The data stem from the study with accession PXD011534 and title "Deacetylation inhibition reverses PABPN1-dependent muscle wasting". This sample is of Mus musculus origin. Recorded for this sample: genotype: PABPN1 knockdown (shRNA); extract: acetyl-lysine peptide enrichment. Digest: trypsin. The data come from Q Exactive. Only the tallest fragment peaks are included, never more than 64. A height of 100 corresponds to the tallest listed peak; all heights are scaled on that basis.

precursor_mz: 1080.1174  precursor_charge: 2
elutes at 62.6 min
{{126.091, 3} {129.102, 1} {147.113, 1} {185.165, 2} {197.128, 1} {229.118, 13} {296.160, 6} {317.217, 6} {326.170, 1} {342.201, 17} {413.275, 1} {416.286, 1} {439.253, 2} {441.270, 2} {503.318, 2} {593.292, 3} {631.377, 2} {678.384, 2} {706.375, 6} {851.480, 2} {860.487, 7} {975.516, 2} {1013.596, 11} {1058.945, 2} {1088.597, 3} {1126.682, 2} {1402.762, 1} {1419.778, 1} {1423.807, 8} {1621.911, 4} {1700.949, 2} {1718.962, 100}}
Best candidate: VELVPPTPAEIPTAIQSVK(+42.01)K
Conf.: 0.99
Next best: none in contention
Modifications: acetylation on K19 | Bonds covered: 12 of 19 | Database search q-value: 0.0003 | Taxon: Mus musculus | Observed mass: 2158.220 Da
Assigned peaks:
126.091 → imm K(ac)-NH3
129.102 → y1-H2O
147.113 → y1
197.128 → internal VP
229.118 → b2
296.160 → internal PPT
317.217 → y2
342.201 → b3
413.275 → a4
416.286 → y3
439.253 → internal ELVP
441.270 → b4
503.318 → y4
593.292 → internal PPTPAE
631.377 → y5
851.480 → y16-NH3^2
1013.596 → y9
1126.682 → y10
1423.807 → y13
1621.911 → y15
1700.949 → y16-H2O
1718.962 → y16